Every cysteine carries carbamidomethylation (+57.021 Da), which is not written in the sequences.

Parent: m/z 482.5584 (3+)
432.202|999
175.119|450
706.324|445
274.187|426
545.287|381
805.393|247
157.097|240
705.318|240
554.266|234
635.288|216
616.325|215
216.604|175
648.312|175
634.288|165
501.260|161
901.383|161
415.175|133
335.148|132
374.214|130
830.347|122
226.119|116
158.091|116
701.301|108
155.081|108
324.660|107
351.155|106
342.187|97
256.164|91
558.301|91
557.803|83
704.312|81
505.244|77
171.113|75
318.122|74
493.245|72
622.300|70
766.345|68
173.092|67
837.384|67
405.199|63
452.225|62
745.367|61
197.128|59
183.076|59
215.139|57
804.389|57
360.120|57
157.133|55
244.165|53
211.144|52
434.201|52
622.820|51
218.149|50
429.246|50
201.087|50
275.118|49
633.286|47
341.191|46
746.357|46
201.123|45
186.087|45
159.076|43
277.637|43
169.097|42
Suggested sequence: NARPDM[+15.9949]EALPCR 0.99
Mods: oxidation on M6
Error: -1.2 ppm
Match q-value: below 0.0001
Protein match: prephenate dehydratase (SPO3539, Q5LMM4)
Position in protein: 28-39
Neutral mass: 1444.653 Da
Residues the ladder does not order: N1-A2, P4-D5
Peak labels:
175.119	y1
335.148	y2
432.202	y3
216.604	y3^2
545.287	y4
616.325	y5
745.367	y6
186.087	b2
342.187	b3
554.266	b5
277.637	b5^2
701.301	b6
351.155	b6^2
830.347	b7
901.383	b8
318.122	y2-17
415.175	y3-17
766.345	b7-64
837.384	b8-64
158.091	a2
173.092	int(EA-28)
183.076	int(EA-18)
201.087	int(EA)
211.144	int(LP)
360.120	int(PDM[+15.9949])

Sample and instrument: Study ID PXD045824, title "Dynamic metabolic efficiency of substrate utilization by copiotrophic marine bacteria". Organisms in this study: Alteromonas macleodii and Ruegeria pomeroyi DSS-3. Experimental condition: strain: DSS-3; material: cells; medium: acetate. Peptides were produced with trypsin as the protease. For these measurements the instrument was Orbitrap Fusion.